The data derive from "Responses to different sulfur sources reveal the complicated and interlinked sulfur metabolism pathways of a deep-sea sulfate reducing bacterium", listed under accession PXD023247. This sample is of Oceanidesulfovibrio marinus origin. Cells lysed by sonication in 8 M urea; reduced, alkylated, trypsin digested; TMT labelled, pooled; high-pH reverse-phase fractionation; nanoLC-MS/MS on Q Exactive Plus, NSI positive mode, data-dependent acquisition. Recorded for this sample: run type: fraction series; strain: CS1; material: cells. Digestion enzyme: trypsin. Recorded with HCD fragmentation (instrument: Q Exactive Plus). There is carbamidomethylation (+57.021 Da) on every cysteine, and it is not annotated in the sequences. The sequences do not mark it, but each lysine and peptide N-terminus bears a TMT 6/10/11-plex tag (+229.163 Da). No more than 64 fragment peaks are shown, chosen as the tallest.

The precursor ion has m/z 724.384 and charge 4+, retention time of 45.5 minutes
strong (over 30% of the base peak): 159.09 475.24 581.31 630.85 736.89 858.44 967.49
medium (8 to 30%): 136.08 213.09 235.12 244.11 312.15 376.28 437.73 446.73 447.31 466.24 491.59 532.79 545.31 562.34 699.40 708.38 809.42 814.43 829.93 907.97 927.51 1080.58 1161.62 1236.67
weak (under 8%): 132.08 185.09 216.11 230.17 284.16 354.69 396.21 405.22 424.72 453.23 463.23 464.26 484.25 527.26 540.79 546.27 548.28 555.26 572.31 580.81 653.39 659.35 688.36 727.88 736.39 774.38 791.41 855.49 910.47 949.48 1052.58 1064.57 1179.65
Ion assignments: 376.28 [y1], 447.31 [y2], 562.34 [y3], 699.40 [y4], 814.43 [y5], 927.51 [y6], 464.26 [y6^2], 1064.57 [y7], 532.79 [y7^2], 1161.62 [y8], 581.31 [y8^2], 630.85 [y9^2], 688.36 [y10^2], 736.89 [y11^2], 491.59 [y11^3], 829.93 [y12^2], 858.44 [y13^2], 907.97 [y14^2], 545.31 [b3], 708.38 [b4], 809.42 [b5], 910.47 [b6], 967.49 [b7], 1080.58 [b8], 1179.65 [b9], 1236.67 [b10], 572.31 [y8-H2O^2], 727.88 [y11-H2O^2], 791.41 [b5-H2O], 949.48 [b7-H2O], 1052.58 [a8], 185.09 [PD-CO internal], 213.09 [PD internal], 216.11 [GW-CO internal], 235.12 [PH internal], 244.11 [GW internal], 312.15 [PDV internal], 463.23 [PHID internal], 546.27 [PDVPH internal], 659.35 [PDVPHI internal], 136.08 [imm(Y)], 159.09 [imm(W)], 230.17 [intact tag]
Interpretation: DSIYTTGLVGWPDVPHIDHDAK 99%
PTMs: only the fixed ones | Calculated mass: 2893.5016 Da | Matched intensity: 82% | Bond coverage: 19 of 21 | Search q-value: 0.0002